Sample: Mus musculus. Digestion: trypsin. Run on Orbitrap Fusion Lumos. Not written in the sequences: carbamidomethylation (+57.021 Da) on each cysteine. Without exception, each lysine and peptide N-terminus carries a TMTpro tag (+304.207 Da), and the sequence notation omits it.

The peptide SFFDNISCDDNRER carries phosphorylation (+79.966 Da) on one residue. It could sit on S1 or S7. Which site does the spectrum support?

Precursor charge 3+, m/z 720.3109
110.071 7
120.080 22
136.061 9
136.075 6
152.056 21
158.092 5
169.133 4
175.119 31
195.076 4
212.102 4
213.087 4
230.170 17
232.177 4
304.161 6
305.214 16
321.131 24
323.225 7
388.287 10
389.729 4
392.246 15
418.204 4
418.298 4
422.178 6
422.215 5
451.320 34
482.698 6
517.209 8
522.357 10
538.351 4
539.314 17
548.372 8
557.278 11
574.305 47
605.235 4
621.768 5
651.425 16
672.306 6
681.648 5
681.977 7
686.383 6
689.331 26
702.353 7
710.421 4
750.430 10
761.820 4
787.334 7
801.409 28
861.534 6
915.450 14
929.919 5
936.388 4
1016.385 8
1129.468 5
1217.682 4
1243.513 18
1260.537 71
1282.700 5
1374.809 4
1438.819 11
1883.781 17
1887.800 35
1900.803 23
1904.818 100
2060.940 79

S7 carries the modification: SFFDNIS[Phospho]CDDNRER. S7 fits b_1 at 392.246, b_2 at 539.314 and b_4 at 801.409; the alternative, S1, fails to.

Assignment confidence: 99%
Peak identities:
ion	m/z
y_10-H3PO4	1260.537
y_4	574.305
y_1	175.119
b_4	801.409
y_5	689.331
imm(F)	120.080
b_2	539.314
intact tag	305.214
b_1	392.246
b_5	915.450
y_4-NH3	557.278
y_8-H3PO4(2+)	517.209
y_6-NH3	787.334
y_7(2+)	482.698
b_3	686.383
y_2	304.161
y_5-NH3	672.306
y_1-NH3	158.092
y_12-H3PO4(2+)	761.820